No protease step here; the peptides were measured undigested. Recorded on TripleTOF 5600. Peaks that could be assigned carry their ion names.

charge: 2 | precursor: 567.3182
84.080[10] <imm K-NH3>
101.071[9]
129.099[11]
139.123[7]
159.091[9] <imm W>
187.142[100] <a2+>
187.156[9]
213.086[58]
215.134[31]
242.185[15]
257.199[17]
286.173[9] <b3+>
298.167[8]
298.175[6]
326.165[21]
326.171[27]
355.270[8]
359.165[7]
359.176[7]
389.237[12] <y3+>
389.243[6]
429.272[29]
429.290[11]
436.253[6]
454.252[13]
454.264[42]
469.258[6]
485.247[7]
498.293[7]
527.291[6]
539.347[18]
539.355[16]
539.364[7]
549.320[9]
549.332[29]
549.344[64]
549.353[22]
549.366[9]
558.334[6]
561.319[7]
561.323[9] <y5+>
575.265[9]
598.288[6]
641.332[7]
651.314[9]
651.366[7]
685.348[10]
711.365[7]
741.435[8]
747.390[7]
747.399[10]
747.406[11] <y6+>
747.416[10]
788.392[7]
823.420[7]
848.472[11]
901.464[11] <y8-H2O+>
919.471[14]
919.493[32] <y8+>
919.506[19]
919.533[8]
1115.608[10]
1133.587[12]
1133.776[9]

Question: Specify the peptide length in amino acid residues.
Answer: It has 10 residues.

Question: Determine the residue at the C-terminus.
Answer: Leucine or isoleucine [L/I].

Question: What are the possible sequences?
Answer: {"TLATWATKEL": 0.99}

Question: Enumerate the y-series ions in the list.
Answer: y3, y5, y6 and y8.

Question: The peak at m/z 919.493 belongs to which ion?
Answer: The identity of the m/z 919.493 peak is y8+: the last 8 residues (ATWATKEL), charge 1+.

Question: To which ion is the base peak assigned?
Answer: The annotation at m/z 187.142 is a2+, which stands for the first 2 residues (TL), charge 1+, minus CO.